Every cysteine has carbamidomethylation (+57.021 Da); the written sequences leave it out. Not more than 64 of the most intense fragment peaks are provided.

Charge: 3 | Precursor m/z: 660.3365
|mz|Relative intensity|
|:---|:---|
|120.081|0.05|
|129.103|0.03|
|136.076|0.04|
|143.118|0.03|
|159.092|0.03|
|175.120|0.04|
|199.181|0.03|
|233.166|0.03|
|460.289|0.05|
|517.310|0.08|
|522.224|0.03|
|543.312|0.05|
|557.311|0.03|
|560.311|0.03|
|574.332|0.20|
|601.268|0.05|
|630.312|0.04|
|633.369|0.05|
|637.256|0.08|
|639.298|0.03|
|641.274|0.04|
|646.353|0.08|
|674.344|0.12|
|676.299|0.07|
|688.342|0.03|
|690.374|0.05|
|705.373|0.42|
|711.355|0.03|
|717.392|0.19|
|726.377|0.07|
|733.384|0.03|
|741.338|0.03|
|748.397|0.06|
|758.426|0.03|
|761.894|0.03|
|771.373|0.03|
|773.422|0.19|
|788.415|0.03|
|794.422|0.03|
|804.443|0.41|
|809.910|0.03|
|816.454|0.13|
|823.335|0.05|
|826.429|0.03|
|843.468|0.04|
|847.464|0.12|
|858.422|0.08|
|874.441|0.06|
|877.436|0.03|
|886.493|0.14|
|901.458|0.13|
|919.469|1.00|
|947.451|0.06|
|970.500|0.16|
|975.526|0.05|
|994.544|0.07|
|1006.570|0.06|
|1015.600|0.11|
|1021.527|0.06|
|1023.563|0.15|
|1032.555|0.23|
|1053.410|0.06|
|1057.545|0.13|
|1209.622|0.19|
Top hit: EM(+15.99)IQTGISAIDVMNSVVR 90%
Modified residues: oxidation on M2 | Formula: C82H143N23O29S2 | Theoretical neutral mass: 1977.9863 Da | Precursor error: +0.7 ppm | Explained intensity: 45% | Backbone bonds with an ion: 8 of 17 | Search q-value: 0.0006 | Order not shown by the fragments: E1-G6, I7-A9, S15-V17
Explained peaks:
m/z 175.120: y1+ +R
m/z 460.289: y4+ +SVV
m/z 574.332: y5+ +N
m/z 705.373: y6+ +M
m/z 804.443: y7+ +V
m/z 919.469: y8+ +D
m/z 1032.555: y9+ +I
m/z 676.299: b6+
m/z 947.451: b9+ +ISA
m/z 557.311: y5-NH3+
m/z 688.342: y6-NH3+
m/z 901.458: y8-H2O+
m/z 601.268: b5-H2O+
m/z 771.373: b7-H2O+

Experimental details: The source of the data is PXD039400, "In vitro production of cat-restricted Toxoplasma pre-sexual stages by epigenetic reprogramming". The study's record names Homo sapiens and Toxoplasma gondii RH. Experimental condition: strain: RH AP2XII-1 mAID / AP2XI-2 mAID; material: infected human foreskin fibroblast cells; genotype: AP2XII-1 and AP2XI-2 conditional double knockdown (auxin-inducible degron); treatment: indole-3-acetic acid (AP2 depletion); time: 48 h; medium: DMEM with 10% fetal bovine serum. Digestion was done with trypsin. Analysis was carried out on Q Exactive HF.